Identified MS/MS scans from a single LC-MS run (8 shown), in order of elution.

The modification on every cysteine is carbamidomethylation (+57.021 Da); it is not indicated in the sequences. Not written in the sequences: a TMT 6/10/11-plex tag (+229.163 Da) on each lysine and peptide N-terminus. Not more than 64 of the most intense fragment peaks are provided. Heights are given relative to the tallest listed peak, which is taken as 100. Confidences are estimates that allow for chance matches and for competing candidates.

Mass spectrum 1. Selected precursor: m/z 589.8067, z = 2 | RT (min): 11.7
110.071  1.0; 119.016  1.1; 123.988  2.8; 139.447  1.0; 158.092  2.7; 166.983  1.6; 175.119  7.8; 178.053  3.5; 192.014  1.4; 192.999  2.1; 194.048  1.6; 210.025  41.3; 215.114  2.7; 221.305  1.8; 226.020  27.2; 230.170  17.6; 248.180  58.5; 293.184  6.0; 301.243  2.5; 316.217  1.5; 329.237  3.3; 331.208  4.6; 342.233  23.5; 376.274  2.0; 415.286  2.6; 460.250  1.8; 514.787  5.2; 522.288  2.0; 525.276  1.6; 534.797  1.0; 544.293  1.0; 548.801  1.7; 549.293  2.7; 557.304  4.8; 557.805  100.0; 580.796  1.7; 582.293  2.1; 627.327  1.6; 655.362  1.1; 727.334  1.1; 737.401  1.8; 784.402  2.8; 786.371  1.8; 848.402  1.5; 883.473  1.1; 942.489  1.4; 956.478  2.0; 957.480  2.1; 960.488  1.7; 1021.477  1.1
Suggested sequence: VNM(+15.99)EEVGR
Match confidence: 90%
Annotation:
| m/z | ion |
|---|---|
| 175.12 | y1 |
| 331.21 | y3 |
| 460.25 | y4 |
| 329.24 | b1 |
| 848.40 | b5 |
| 158.09 | y1-NH3 |
| 215.11 | y2-NH3 |
| 786.37 | y7-CH4SO |
| 655.36 | b4-CH4SO |
| 784.40 | b5-CH4SO |
| 883.47 | b6-CH4SO |
| 301.24 | a1 |
| 415.29 | a2 |
| 557.81 | prec-CH4SO 2+ |
| 580.80 | prec-H2O 2+ |
| 230.17 | cleaved tag |

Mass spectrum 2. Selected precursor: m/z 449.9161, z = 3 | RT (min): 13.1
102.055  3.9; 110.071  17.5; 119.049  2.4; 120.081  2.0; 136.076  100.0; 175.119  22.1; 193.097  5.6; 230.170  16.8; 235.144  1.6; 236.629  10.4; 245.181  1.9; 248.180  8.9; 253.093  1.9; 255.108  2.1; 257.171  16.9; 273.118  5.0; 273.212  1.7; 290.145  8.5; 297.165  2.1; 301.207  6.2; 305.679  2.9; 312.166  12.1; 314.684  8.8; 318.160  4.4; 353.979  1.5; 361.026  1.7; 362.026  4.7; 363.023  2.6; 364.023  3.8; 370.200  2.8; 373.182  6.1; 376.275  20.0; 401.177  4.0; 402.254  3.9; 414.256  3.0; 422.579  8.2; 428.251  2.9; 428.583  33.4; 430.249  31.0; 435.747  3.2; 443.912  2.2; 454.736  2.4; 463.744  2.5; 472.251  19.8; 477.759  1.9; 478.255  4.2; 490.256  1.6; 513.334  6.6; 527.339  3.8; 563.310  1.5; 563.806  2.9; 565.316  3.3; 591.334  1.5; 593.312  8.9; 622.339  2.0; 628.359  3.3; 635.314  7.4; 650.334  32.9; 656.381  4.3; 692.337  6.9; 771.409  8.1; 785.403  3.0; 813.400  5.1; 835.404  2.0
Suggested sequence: M(+15.99)TLEDHK
Match confidence: 99%
Annotation:
| m/z | ion |
|---|---|
| 376.28 | y1 |
| 513.33 | y2 |
| 257.17 | y2 2+ |
| 628.36 | y3 |
| 314.68 | y3 2+ |
| 435.75 | y5 2+ |
| 478.26 | b2 |
| 591.33 | b3 |
| 835.40 | b5 |
| 305.68 | y3-H2O 2+ |
| 370.20 | y4-H2O 2+ |
| 477.76 | y6-NH3 2+ |
| 414.26 | b2-CH4SO |
| 527.34 | b3-CH4SO |
| 656.38 | b4-CH4SO |
| 771.41 | b5-CH4SO |
| 428.58 | prec-CH4SO 3+ |
| 443.91 | prec-H2O 3+ |
| 102.06 | immonium E |
| 110.07 | immonium H |
| 230.17 | cleaved tag |

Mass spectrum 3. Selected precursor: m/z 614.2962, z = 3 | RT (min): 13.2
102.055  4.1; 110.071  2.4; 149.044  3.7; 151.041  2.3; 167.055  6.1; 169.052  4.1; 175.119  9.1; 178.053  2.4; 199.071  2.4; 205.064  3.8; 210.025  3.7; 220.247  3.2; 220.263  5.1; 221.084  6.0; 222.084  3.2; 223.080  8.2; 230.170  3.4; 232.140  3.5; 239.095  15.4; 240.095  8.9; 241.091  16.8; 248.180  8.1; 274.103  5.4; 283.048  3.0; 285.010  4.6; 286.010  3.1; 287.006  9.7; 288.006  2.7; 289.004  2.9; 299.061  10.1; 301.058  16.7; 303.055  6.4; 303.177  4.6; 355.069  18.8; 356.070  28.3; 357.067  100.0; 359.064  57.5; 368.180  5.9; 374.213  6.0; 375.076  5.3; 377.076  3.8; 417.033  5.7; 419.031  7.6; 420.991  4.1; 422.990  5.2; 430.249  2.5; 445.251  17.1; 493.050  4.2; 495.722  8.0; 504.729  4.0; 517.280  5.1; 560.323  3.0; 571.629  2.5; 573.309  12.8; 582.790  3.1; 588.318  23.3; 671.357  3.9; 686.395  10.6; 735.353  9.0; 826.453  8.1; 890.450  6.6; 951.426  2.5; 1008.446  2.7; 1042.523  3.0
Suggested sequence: AESAM(+15.99)SEGM(+15.99)LQAAQR
Match confidence: 99%
Annotation:
| m/z | ion |
|---|---|
| 175.12 | y1 |
| 303.18 | y2 |
| 374.21 | y3 |
| 445.25 | y4 |
| 573.31 | y5 |
| 686.40 | y6 |
| 890.45 | y8 |
| 430.25 | b2 |
| 517.28 | b3 |
| 588.32 | b4 |
| 735.35 | b5 |
| 951.43 | b7 |
| 1008.45 | b8 |
| 826.45 | y8-CH4SO |
| 1042.52 | y10-CH4SO |
| 671.36 | b5-CH4SO |
| 560.32 | a4 |
| 102.06 | immonium E |
| 230.17 | cleaved tag |

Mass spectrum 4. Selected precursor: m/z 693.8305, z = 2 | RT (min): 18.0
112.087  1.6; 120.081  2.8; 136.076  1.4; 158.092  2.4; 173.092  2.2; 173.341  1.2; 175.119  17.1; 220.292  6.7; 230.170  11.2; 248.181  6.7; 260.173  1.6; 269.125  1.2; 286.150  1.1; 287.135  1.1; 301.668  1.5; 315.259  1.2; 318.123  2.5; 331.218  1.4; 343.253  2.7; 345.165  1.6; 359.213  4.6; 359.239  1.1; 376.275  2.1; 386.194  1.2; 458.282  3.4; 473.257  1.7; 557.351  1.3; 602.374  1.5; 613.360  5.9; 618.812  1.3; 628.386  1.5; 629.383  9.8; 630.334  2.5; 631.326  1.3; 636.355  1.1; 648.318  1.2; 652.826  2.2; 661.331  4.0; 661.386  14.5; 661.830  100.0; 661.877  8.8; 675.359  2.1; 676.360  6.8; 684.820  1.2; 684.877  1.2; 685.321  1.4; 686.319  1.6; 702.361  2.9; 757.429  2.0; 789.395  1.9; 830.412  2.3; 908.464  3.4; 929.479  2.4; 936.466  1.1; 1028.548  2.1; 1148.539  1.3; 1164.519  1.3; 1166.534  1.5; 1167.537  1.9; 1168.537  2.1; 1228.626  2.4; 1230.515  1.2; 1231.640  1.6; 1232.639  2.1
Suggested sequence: GGESAASFM(+15.99)ER
Match confidence: 90%
Annotation:
| m/z | ion |
|---|---|
| 175.12 | y1 |
| 473.26 | b3 |
| 631.33 | b5 |
| 702.36 | b6 |
| 789.40 | b7 |
| 936.47 | b8 |
| 158.09 | y1-NH3 |
| 286.15 | y2-H2O |
| 287.14 | y2-NH3 |
| 1148.54 | b10-CH4SO |
| 908.46 | a8 |
| 661.83 | prec-CH4SO 2+ |
| 684.82 | prec-H2O 2+ |
| 685.32 | prec-NH3 2+ |
| 112.09 | immonium R-NH3 |
| 120.08 | immonium F |
| 230.17 | cleaved tag |

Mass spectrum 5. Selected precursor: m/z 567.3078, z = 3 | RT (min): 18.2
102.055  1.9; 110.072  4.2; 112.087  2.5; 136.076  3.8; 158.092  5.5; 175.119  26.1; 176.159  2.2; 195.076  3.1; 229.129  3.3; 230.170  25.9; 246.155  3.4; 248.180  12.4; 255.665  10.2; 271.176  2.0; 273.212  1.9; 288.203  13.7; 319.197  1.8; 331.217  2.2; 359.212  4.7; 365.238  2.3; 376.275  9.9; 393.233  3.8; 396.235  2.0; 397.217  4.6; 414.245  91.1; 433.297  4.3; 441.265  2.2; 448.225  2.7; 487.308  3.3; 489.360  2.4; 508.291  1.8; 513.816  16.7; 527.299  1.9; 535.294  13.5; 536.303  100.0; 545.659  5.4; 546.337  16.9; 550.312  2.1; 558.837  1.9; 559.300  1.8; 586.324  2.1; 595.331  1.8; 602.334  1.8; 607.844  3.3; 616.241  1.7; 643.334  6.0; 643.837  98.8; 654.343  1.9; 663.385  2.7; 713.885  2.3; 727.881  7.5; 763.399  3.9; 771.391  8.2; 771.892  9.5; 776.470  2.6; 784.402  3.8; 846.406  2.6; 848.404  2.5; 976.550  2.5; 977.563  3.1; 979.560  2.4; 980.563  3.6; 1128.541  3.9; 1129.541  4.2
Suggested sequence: YYEEKDPAAR
Match confidence: 99%
Annotation:
| m/z | ion |
|---|---|
| 175.12 | y1 |
| 246.16 | y2 |
| 414.25 | y4 |
| 508.29 | y7 2+ |
| 654.34 | y9 2+ |
| 393.23 | b1 |
| 586.32 | b5 2+ |
| 643.84 | b6 2+ |
| 727.88 | b8 2+ |
| 763.40 | b9 2+ |
| 158.09 | y1-NH3 |
| 229.13 | y2-NH3 |
| 396.24 | y4-H2O |
| 397.22 | y4-NH3 |
| 365.24 | a1 |
| 487.31 | int EK |
| 602.33 | int EKD |
| 102.06 | immonium E |
| 112.09 | immonium R-NH3 |
| 136.08 | immonium Y |
| 230.17 | cleaved tag |

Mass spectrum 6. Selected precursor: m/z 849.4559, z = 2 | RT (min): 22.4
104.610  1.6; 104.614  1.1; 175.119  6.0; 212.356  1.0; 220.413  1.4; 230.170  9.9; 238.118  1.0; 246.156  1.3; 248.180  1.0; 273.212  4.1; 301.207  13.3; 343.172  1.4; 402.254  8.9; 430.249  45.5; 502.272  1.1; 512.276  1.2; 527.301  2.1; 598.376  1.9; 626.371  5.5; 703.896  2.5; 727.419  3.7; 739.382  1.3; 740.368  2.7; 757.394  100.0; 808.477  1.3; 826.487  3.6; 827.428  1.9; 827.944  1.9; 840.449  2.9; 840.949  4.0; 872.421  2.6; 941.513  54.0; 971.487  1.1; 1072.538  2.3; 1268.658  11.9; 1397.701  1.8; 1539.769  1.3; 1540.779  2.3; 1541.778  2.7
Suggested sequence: AEPVTVDPGTAANAR
Match confidence: 99%
Annotation:
| m/z | ion |
|---|---|
| 175.12 | y1 |
| 246.16 | y2 |
| 502.27 | y5 |
| 757.39 | y8 |
| 872.42 | y9 |
| 971.49 | y10 |
| 1072.54 | y11 |
| 1268.66 | y13 |
| 1397.70 | y14 |
| 301.21 | b1 |
| 430.25 | b2 |
| 527.30 | b3 |
| 626.37 | b4 |
| 727.42 | b5 |
| 826.49 | b6 |
| 941.51 | b7 |
| 343.17 | y3-NH3 |
| 739.38 | y8-H2O |
| 740.37 | y8-NH3 |
| 808.48 | b6-H2O |
| 273.21 | a1 |
| 402.25 | a2 |
| 598.38 | a4 |
| 840.45 | prec-H2O 2+ |
| 230.17 | cleaved tag |
| 840.95 | prec-H2O 2+ iso1 |

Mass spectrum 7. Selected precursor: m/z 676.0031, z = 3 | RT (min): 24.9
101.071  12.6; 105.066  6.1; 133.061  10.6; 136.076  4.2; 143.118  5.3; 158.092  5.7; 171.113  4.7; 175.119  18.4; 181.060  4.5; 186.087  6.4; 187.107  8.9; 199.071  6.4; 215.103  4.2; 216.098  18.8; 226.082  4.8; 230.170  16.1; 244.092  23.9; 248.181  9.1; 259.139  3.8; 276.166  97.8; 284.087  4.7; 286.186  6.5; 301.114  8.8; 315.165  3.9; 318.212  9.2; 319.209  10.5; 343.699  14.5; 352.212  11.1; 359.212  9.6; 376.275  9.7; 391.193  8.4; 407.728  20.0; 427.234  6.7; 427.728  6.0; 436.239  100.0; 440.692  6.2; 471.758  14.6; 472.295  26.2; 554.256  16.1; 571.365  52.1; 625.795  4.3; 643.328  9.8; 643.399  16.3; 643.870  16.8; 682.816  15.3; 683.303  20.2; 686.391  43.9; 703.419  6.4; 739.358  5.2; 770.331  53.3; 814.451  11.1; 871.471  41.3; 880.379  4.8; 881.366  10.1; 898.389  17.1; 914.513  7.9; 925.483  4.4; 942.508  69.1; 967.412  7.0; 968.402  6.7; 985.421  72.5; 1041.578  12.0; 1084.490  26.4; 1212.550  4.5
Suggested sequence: ELVDQGAVSQSEYDTR
Match confidence: 99%
Annotation:
| m/z | ion |
|---|---|
| 175.12 | y1 |
| 276.17 | y2 |
| 391.19 | y3 |
| 554.26 | y4 |
| 683.30 | y5 |
| 770.33 | y6 |
| 898.39 | y7 |
| 985.42 | y8 |
| 1084.49 | y9 |
| 1212.55 | y11 |
| 359.21 | b1 |
| 472.30 | b2 |
| 571.37 | b3 |
| 686.39 | b4 |
| 814.45 | b5 |
| 871.47 | b6 |
| 942.51 | b7 |
| 1041.58 | b8 |
| 158.09 | y1-NH3 |
| 259.14 | y2-NH3 |
| 880.38 | y7-H2O |
| 881.37 | y7-NH3 |
| 440.69 | y7-H2O 2+ |
| 967.41 | y8-H2O |
| 968.40 | y8-NH3 |
| 925.48 | b7-NH3 |
| 914.51 | a7 |
| 143.12 | int AV-CO |
| 171.11 | int AV |
| 186.09 | int QG |
| 187.11 | int VS |
| 215.10 | int VD |
| 216.10 | int SQ |
| 244.09 | int DQ |
| 301.11 | int DQG |
| 315.17 | int VSQ |
| 101.07 | immonium Q |
| 136.08 | immonium Y |
| 230.17 | cleaved tag |

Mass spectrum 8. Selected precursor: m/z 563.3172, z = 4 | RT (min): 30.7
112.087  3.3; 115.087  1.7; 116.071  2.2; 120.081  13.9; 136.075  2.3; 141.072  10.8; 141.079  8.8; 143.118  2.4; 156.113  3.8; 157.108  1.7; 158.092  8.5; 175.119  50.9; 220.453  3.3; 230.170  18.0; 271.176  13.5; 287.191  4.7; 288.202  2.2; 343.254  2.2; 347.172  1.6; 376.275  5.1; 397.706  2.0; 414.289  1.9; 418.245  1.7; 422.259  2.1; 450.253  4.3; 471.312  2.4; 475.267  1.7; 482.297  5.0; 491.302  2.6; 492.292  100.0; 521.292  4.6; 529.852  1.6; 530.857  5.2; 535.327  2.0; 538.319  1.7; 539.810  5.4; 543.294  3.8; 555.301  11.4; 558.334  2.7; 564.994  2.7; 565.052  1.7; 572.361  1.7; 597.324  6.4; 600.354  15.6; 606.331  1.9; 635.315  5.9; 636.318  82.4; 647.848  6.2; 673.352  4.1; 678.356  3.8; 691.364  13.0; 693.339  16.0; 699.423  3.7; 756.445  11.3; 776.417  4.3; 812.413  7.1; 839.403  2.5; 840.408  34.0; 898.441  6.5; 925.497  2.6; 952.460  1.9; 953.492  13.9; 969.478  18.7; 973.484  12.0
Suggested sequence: IAGEVGLSTDDKDDK
Match confidence: 90%
Annotation:
| m/z | ion |
|---|---|
| 376.28 | y1 |
| 491.30 | y2 |
| 606.33 | y3 |
| 482.30 | y4 2+ |
| 539.81 | y5 2+ |
| 597.32 | y6 2+ |
| 647.85 | y7 2+ |
| 691.36 | y8 2+ |
| 776.42 | y10 2+ |
| 343.25 | b1 |
| 414.29 | b2 |
| 471.31 | b3 |
| 600.35 | b4 |
| 699.42 | b5 |
| 756.45 | b6 |
| 572.36 | a4 |
| 230.17 | cleaved tag |
Probably co-isolated: GYADGFLR/2 at m/z 564.31, with y1 175.12, y2 288.20, b2 450.25, y4 492.29, b3 521.29, b4 636.32, y6 678.36, b5 693.34, b6 840.41, b7 953.49

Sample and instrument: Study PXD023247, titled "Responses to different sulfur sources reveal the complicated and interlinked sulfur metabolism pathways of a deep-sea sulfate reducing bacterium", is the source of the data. The sample material stems from Oceanidesulfovibrio marinus. Experimental condition: run type: fraction series; strain: CS1; material: cells. Protein digestion was performed with trypsin. Recorded with HCD fragmentation (instrument: Q Exactive Plus).